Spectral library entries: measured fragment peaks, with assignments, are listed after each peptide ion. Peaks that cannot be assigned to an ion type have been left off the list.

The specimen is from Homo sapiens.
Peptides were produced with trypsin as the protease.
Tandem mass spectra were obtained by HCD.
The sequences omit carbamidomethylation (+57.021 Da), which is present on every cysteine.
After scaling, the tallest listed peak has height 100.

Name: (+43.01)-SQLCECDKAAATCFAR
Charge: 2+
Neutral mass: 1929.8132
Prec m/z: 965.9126
Peak  Ion m/z  rel_int  assignment
1  175.119  34  y1
2  241.093  100  b2-H2O
3  259.104  36  b2
4  290.080  15  int CE
5  344.193  10  a3
6  372.189  46  b3
7  450.110  11  int CEC
8  654.307  17  y5
9  725.342  53  y6
10  780.323  19  y13^2
11  796.376  70  y7
12  836.869  15  y14^2
13  867.407  74  y8
14  978.490  10  y9-NH3
15  995.509  56  y9
16  1110.534  47  y10
17  1270.557  40  y11
18  1381.585  10  y12-H2O
19  1399.612  42  y12
20  1559.645  49  y13
ID confidence: confident, 99%

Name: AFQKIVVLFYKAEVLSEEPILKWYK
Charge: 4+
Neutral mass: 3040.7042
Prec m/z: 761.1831
Peak  Ion m/z  rel_int  assignment
1  120.081  32  Imm-F
2  129.103  41  y1-H2O
3  130.087  9  y1-NH3
4  136.076  16  Imm-Y
5  147.113  13  y1
6  183.150  16  int PI-CO
7  191.118  23  a2
8  211.145  9  int PI
9  217.082  11  int SE
10  219.114  14  b2
11  242.186  8  int KI
12  292.166  10  y2-H2O
13  310.177  13  y2
14  346.125  8  int SEE
15  347.172  14  b3
16  428.252  8  int KAEV
17  474.291  92  y7^2
18  496.256  25  y3
19  529.806  24  y8-H2O^2
20  588.352  24  b5
21  624.352  21  y4
22  646.847  13  y10^2
23  687.421  26  b6
24  703.394  8  y11^2
25  737.436  40  y5
26  756.936  9  prec-NH3^4
27  769.447  20  b13^2
28  786.489  37  b7
29  801.468  11  int PILKWY
30  817.446  9  y13^2
31  818.973  19  b14^2
32  819.477  27  b14^2 isotope
33  850.522  18  y6
34  852.967  16  y14^2
35  853.469  26  y14^2 isotope
36  875.520  10  b15^2
37  899.573  39  b8
38  910.028  8  b16-H2O^2
39  917.011  10  y15^2
40  917.514  16  y15^2 isotope
41  947.574  100  y7
42  983.556  10  b17^2
43  998.548  12  y16^2
44  1046.644  21  b9
45  1048.082  15  b18^2
46  1072.084  9  y17^2
47  1076.614  12  y8
48  1205.667  9  y9
49  1209.706  17  b10
50  1292.694  16  y10
ID confidence: confident, 99%

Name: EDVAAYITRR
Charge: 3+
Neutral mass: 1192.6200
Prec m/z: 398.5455
Peak  Ion m/z  rel_int  assignment
1  102.055  10  a1
2  112.087  3  Imm-R-NH3
3  136.075  31  Imm-Y
4  143.117  18  int VA-CO
5  171.112  18  int VA
6  175.118  12  y1
7  227.065  10  b2-H2O
8  245.076  4  b2
9  273.178  3  y4^2
10  326.134  7  b3-H2O
11  354.709  14  y5^2
12  390.227  46  y6^2
13  415.239  7  y3-NH3
14  425.746  100  y7^2
15  432.263  4  y3
16  475.281  25  y8^2
17  528.320  4  y4-NH3
18  532.791  12  y9^2
19  545.345  3  y4
20  691.384  5  y5-NH3
21  708.406  3  y5
22  762.420  4  y6-NH3
ID confidence: confident, 99%